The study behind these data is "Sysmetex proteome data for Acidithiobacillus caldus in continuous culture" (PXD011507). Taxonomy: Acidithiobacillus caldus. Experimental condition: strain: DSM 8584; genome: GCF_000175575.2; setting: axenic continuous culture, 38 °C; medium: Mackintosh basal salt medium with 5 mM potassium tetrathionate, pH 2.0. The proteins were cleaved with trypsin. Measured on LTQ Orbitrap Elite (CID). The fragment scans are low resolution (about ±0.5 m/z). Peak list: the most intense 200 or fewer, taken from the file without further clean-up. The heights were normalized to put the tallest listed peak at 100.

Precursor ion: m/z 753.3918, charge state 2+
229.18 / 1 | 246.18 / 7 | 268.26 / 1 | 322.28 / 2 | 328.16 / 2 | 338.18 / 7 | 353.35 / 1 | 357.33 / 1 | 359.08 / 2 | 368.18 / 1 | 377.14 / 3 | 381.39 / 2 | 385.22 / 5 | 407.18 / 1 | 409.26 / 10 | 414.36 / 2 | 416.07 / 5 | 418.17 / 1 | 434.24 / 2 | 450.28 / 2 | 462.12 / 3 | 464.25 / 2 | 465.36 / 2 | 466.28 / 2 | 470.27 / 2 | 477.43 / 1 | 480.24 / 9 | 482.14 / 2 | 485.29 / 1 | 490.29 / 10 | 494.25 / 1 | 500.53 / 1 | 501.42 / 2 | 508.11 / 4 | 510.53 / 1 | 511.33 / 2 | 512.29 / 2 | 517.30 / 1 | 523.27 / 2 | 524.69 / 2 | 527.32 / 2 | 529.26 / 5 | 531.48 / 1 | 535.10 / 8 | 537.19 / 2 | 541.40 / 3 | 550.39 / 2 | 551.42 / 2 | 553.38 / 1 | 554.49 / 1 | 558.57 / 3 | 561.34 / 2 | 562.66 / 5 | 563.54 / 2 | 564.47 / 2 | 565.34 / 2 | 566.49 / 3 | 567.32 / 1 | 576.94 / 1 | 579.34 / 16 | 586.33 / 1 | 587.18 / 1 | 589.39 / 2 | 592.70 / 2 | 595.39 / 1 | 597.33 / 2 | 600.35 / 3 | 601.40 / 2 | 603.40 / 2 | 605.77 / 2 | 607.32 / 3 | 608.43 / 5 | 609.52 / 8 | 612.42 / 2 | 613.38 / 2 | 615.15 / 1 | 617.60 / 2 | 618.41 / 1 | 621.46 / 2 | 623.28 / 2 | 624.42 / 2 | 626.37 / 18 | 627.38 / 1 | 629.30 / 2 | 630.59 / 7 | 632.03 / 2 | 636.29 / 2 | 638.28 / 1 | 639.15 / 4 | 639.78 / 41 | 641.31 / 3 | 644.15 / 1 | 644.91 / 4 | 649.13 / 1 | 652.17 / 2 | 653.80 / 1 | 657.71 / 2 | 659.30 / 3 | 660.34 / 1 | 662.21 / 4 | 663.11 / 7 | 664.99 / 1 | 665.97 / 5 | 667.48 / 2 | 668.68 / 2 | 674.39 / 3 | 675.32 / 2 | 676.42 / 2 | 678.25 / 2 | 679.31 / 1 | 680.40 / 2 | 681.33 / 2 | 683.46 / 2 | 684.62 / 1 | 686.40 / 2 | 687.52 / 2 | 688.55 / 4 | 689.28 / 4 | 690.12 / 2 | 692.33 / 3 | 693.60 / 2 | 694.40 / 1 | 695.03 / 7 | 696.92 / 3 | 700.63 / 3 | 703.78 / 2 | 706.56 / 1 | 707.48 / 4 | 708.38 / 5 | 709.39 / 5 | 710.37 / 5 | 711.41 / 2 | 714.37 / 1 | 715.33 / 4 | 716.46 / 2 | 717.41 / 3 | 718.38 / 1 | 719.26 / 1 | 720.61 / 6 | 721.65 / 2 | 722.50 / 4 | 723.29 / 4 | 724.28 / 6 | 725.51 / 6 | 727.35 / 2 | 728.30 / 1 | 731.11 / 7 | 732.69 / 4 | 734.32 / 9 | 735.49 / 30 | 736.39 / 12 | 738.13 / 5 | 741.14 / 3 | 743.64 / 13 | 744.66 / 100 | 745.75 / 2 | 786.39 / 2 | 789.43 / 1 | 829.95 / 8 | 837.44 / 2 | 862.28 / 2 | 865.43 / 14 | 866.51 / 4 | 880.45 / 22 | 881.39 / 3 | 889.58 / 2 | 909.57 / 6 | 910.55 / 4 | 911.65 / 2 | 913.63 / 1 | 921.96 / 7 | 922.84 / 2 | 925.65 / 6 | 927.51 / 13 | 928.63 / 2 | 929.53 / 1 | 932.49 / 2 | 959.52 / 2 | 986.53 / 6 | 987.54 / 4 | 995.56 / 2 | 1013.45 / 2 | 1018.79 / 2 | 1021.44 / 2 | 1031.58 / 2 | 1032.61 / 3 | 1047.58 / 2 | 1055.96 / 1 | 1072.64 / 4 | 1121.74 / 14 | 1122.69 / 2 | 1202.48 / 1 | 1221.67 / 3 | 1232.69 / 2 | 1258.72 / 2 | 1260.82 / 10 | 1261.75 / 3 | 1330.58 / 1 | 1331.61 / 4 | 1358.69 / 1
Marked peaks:
y3	450.28
y4-H2O	561.34
y4	579.34
b5-H2O	608.43
b5-NH3	609.52
b5	626.37
b5 isotope	627.38
precursor-H2O 2+	744.66
y7	880.45
y7 isotope	881.39
b8-H2O	909.57
b8	927.51
b8 isotope	928.63
y8	995.56
y10	1221.67
b11	1331.61
Best match: QRLLDSVDEQFR [fairly high]
Calculated mass: 1504.7634 Da
Explained intensity: 25%
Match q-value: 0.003
Protein match: Pilus assembly protein FimV (BAE27_00580, A0A1E7YR21)
Species: Acidithiobacillus caldus
Precursor neutral mass: 1504.769 Da